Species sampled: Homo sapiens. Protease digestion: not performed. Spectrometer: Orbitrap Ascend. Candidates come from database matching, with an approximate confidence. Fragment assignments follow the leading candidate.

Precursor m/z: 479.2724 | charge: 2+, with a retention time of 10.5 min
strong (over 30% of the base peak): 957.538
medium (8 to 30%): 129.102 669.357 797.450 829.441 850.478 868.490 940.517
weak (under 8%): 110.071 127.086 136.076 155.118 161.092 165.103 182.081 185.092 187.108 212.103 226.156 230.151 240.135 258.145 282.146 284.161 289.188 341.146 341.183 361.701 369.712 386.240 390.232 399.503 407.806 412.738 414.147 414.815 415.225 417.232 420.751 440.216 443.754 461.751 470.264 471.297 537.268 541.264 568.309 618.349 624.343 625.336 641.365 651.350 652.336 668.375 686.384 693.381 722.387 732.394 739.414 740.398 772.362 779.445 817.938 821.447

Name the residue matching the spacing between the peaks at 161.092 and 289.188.
Peak-to-peak difference 128.096; matches lysine (K), residue mass 128.095.

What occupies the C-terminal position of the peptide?
A (alanine).

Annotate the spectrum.
  161.092 y2 +AA
  289.188 y3 +K
  390.232 y4 +T
  618.349 y6 +EV
  732.394 y7 +N
  829.441 y8 +P
  415.225 y8(2+)
  226.156 b2 +KP
  568.309 b5 +NEV
  669.357 b6 +T
  797.450 b7 +K
  868.490 b8 +A
  187.108 y4-NH3(2+)
  471.297 y5-H2O
  651.350 b6-H2O
  652.336 b6-NH3
  779.445 b7-H2O
  850.478 b8-H2O
  641.365 a6
  470.264 p-H2O(2+)
  957.538 p
  341.146 internal-PNE
  440.216 internal-PNEV
  541.264 internal-PNEVT

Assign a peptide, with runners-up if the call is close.
KPNEVTKAA
Est. probability: 99%
Runners-up: n/a

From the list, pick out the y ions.
y2, y3, y4, y6, y7 and y8.